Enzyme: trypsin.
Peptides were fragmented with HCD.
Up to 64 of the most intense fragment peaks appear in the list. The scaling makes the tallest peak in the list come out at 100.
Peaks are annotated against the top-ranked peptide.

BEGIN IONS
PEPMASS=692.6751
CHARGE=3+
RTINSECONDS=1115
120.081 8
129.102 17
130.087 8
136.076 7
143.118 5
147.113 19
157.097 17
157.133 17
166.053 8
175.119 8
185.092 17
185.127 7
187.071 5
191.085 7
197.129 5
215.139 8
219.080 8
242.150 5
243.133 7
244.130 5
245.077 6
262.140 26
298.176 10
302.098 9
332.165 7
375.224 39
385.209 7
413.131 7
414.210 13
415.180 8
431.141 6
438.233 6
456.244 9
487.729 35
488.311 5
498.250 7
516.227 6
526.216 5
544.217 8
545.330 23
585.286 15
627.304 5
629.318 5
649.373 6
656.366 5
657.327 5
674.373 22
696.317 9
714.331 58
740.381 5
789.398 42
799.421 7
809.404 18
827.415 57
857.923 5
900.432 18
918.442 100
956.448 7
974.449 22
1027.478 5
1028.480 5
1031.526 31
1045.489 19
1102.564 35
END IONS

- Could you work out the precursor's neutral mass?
  2075.003 Da, which is the difference m/z − 1.00728 multiplied by 3.

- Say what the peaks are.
  y1-18 129.102; y1-17 130.087; y1 147.113; a2 157.097; internal AI-28 157.133; b2 185.092; internal AI 185.127; internal EG 187.071; internal M[Oxidation]A-28 191.085; internal EL-28 215.139; internal M[Oxidation]A 219.080; internal EL 243.133; y2-18 244.130; internal ED 245.077; y2 262.140; b3 298.176; internal DEG 302.098; internal LM[Oxidation]A 332.165; y3 375.224; b4 385.209; internal DEGI 415.180; internal EDEG 431.141; b5-18 438.233; b5 456.244; y4 488.311; y5 545.330; b6 585.286; y6-18 656.366; y6 674.373; b7-18 696.317; b7 714.331; y7 789.398; a8 799.421; b8-18 809.404; b8 827.415; y8-18 900.432; y8 918.442; b9-18 956.448; b9 974.449; b10-18 1027.478; b10-18+i 1028.480; y9 1031.526; b10 1045.489; y10 1102.564

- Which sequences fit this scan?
  * SPLSAEELM[Oxidation]AIEDEGILDK (confident)

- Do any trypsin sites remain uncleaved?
  Zero missed sites.